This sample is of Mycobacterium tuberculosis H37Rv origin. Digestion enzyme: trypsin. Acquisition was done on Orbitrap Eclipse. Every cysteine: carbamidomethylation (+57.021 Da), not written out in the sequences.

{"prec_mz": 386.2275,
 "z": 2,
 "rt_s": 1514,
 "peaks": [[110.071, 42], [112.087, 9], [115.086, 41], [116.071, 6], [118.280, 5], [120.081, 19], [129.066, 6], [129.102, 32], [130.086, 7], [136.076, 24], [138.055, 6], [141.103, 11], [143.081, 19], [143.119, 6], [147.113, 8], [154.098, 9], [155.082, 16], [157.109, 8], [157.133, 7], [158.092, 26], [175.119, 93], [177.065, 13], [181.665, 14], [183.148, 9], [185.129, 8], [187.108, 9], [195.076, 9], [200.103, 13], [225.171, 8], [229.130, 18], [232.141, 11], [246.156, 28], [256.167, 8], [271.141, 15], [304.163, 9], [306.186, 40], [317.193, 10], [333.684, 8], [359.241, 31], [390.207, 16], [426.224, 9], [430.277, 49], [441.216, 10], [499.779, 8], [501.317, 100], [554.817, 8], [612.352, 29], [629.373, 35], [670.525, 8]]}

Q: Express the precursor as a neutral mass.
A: With 1.00728 as the proton mass, (m/z − 1.00728) × 2 = 770.440 Da.

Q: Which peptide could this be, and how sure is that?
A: AAQAALAR [0.99]

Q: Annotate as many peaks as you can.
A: 175.119 = y1 | 246.156 = y2 | 359.241 = y3 | 430.277 = y4 | 501.317 = y5 | 629.373 = y6 | 143.081 = b2 | 271.141 = b3 | 157.109 = y1-H2O | 158.092 = y1-NH3 | 229.130 = y2-NH3 | 612.352 = y6-NH3 | 115.086 = a2 | 157.133 = internal-AL-CO | 185.129 = internal-AL | 200.103 = internal-AQ | 256.167 = internal-AAL | 112.087 = imm(R-NH3)

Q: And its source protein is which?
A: Hypothetical arginine and alanine rich protein (Rv2802c, P71649), residues 13 to 20.